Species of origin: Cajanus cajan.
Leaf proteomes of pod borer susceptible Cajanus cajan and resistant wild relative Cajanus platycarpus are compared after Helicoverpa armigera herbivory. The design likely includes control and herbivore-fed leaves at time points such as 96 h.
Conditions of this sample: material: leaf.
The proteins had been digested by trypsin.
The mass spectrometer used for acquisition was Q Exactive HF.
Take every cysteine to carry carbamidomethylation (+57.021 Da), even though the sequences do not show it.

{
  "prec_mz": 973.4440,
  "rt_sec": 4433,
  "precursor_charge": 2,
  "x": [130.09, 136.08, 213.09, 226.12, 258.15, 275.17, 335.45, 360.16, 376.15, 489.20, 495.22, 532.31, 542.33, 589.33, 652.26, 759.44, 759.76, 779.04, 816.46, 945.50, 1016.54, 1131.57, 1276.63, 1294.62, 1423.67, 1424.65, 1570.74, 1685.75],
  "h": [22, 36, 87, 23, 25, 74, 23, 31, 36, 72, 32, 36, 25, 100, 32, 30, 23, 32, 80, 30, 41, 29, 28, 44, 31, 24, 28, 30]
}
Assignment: YPDFEYDAEGGIGTGVGAK, 0.99
Calculated monoisotopic mass: 1944.8741 Da
Matched intensity: 83%
Bond coverage: 12 of 18
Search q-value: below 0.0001
Observed mass: 1944.873 Da
Stretches of unproven order: Y1-P2, G11-I12, T14-V16, G17-K19
Peaks accounted for:
y3 275.17
y6 532.31
y7 589.33
y9 759.44
y10 816.46
y11 945.50
y12 1016.54
y13 1131.57
y14 1294.62
y15 1423.67
y16 1570.74
y17 1685.75
b3 376.15
b5 652.26
y1-17 130.09
y3-17 258.15
y14-18 1276.63
int PD 213.09
int PDF 360.16
int PDFE 489.20
Y immonium 136.08